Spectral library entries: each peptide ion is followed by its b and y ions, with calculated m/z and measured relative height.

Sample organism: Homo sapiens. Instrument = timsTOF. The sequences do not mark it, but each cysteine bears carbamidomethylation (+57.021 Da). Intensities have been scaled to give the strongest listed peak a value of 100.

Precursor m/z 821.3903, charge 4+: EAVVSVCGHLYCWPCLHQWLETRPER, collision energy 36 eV
300.155 -> I=63 b3
399.224 -> I=18 b4
607.817 -> I=34 y9²⁺
676.347 -> I=43 y10²⁺
732.889 -> I=91 y11²⁺
745.355 -> I=100 b7
861.431 -> I=75 y13²⁺
954.470 -> I=53 y14²⁺
1034.486 -> I=85 y15²⁺
1399.149 -> I=93 y21²⁺

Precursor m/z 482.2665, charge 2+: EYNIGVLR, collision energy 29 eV
288.203 -> I=39 y2
387.271 -> I=32 y3
407.156 -> I=14 b3
444.293 -> I=100 y4
557.377 -> I=63 y5
671.420 -> I=27 y6
789.414 -> I=45 b7

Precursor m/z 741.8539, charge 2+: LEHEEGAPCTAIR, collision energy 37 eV
380.193 -> I=100 b3
460.288 -> I=48 y4
509.235 -> I=72 b4
638.278 -> I=32 b5
695.299 -> I=79 b6
717.371 -> I=93 y6
766.337 -> I=19 b7
788.408 -> I=47 y7
845.430 -> I=76 y8
974.472 -> I=28 y9
1023.420 -> I=37 b9
1103.515 -> I=23 y10
1124.468 -> I=72 b10
1195.505 -> I=33 b11

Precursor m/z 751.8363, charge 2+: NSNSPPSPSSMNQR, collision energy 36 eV
403.157 -> I=92 b4
500.210 -> I=93 b5
684.295 -> I=38 b7
1003.463 -> I=100 y9
1100.515 -> I=52 y10

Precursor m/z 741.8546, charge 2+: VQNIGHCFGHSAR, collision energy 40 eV
333.188 -> I=62 y3
342.177 -> I=12 b3
470.247 -> I=26 y4
512.283 -> I=62 b5
527.268 -> I=42 y5
649.342 -> I=12 b6
674.337 -> I=36 y6
809.372 -> I=47 b7
834.368 -> I=33 y7
956.441 -> I=62 b8
971.426 -> I=38 y8
1028.448 -> I=100 y9
1141.532 -> I=41 y10
1255.575 -> I=38 y11

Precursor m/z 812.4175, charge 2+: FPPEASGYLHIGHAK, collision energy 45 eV
245.128 -> I=84 b2
342.181 -> I=100 b3
412.230 -> I=73 y4
525.314 -> I=60 y5
662.373 -> I=62 y6
775.457 -> I=26 y7
995.542 -> I=43 y9
1379.707 -> I=24 y13

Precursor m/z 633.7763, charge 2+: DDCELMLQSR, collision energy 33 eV
262.151 -> I=49 y2
390.210 -> I=55 y3
391.092 -> I=71 b3
503.294 -> I=100 y4
520.134 -> I=41 b4
633.218 -> I=52 b5
634.334 -> I=86 y5
747.418 -> I=95 y6
764.259 -> I=33 b6
876.461 -> I=74 y7
1005.402 -> I=31 b8
1036.491 -> I=26 y8

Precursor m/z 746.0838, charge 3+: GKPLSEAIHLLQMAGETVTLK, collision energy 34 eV
283.176 -> I=34 b3
361.245 -> I=32 y3
523.803 -> I=76 b10²⁺
561.361 -> I=22 y5
580.345 -> I=65 b11²⁺
709.895 -> I=76 b13²⁺
747.425 -> I=51 y7
812.958 -> I=78 y15²⁺
818.462 -> I=82 y8
877.479 -> I=100 y16²⁺
920.995 -> I=60 y17²⁺
949.502 -> I=55 y9
1026.064 -> I=61 y19²⁺
1046.599 -> I=9 b10
1077.561 -> I=82 y10
1159.683 -> I=84 b11

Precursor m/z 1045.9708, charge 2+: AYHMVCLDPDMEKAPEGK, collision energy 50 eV
372.167 -> I=67 b3
430.230 -> I=98 y4
501.267 -> I=100 y5
503.207 -> I=58 b4
602.276 -> I=7 b5
758.404 -> I=23 y7
762.306 -> I=75 b6
889.445 -> I=53 y8
990.417 -> I=43 b8
1101.525 -> I=10 y10
1216.551 -> I=25 y11
1489.666 -> I=7 y13
1588.734 -> I=8 y14

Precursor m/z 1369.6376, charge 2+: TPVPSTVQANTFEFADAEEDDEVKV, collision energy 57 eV
246.181 -> I=100 y2
589.319 -> I=99 y5
682.377 -> I=58 b7
704.346 -> I=65 y6
833.389 -> I=62 y7
881.473 -> I=64 b9
995.516 -> I=61 b10

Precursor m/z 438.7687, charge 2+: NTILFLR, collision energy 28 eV
288.203 -> I=37 y2
435.271 -> I=75 y3
548.355 -> I=99 y4
661.440 -> I=100 y5
762.487 -> I=29 y6